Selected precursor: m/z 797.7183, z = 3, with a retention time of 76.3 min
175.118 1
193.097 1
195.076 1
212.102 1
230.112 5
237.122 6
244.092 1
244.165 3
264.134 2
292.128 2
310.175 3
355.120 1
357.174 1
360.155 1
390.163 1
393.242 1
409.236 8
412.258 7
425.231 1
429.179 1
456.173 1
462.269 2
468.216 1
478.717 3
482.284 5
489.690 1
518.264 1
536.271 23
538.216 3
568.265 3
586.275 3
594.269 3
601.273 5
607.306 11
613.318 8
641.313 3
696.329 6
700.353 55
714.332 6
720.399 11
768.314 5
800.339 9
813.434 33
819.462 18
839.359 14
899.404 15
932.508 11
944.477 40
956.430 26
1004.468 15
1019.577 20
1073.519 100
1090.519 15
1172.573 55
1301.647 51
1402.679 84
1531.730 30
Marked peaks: 175.118 y1 +R, 482.284 y4 +AVH, 613.318 y5 +M, 700.353 y6 +S, 813.434 y7 +I, 944.477 y8 +M, 1073.519 y9 +E, 1172.573 y10 +V, 1301.647 y11 +E, 1402.679 y12 +T, 230.112 b2 +TQ, 586.275 b6, 714.332 b7 +Q, 1090.519 b10 +FQT, 212.102 b2-H2O, 456.173 b5-NH3, 568.265 b6-H2O, 696.329 b7-H2O, 244.092 internal GGE, 357.174 internal GGEL, 360.155 internal VEM
Sequence: TQGGELQFQTEVEMISMAVHR
Match confidence: confident
Modifications: none | Measured neutral mass: 2390.133 Da | Order not shown by the fragments: T1-Q2, G3-L6, F8-Q9, A18-H20

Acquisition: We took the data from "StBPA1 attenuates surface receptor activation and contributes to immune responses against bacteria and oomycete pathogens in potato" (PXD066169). The sample originates from Solanum tuberosum. The study examines how the potato immune regulator StBPA1 controls pattern-recognition receptor signalling and resistance to bacterial wilt and late blight. This run is an in vitro kinase assay in which recombinant GST-StBPA was incubated with the MBP-StBAK1 kinase domain, and phosphorylation sites on StBPA were mapped by LC-MS/MS. Sample details: material: recombinant protein (GST-StBPA) in vitro kinase reaction; treatment: MBP-StBAK1 kinase domain. Peptides were produced with trypsin as the protease. Acquisition was done on Q Exactive.